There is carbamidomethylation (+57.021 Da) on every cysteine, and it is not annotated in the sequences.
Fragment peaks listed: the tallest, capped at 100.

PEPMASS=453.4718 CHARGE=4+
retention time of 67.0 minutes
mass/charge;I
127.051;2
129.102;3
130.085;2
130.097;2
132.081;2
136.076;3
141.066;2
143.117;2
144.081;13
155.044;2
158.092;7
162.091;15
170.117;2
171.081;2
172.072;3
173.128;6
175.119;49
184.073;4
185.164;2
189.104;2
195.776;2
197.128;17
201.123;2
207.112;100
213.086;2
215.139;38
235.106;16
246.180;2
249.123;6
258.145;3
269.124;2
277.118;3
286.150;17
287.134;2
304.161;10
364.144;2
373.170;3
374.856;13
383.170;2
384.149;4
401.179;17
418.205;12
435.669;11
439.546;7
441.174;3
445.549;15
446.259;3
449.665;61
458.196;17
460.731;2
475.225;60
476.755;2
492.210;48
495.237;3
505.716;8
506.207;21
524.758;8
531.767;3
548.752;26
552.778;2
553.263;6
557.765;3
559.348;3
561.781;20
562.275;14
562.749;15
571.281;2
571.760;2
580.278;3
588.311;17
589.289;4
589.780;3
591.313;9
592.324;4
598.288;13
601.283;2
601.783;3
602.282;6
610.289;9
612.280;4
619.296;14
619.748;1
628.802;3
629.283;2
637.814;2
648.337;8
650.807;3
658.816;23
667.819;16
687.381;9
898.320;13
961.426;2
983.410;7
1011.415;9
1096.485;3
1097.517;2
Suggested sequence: SFELPDGNIIVIGNER, carrying a calcium ion in place of two protons (+37.947 Da) at an undetermined site [0.90]
Observed mass: 1809.858 Da
Interpreted peaks: 158.092 -> y1-NH3, 172.072 -> internal GN, 175.119 -> y1, 207.112 -> a2, 235.106 -> b2, 249.123 -> internal FE-CO, 277.118 -> internal FE, 286.150 -> y2-H2O, 287.134 -> y2-NH3, 304.161 -> y2, 364.144 -> b3, 401.179 -> y3-NH3, 418.205 -> y3, 458.196 -> y4-NH3, 475.225 -> y4, 571.281 -> y5-NH3, 588.311 -> y5, 610.289 -> y11-H2O^2, 619.296 -> y11^2, 658.816 -> y12-H2O^2, 667.819 -> y12^2, 687.381 -> y6, 898.320 -> b8, 983.410 -> a9, 1011.415 -> b9

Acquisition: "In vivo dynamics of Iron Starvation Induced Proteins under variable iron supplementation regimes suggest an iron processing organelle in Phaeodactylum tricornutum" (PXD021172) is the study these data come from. The biological material was derived from Phaeodactylum tricornutum. Conditions of this sample: material: cells. Enzymatic digestion was performed using trypsin. Acquired on Q Exactive Plus.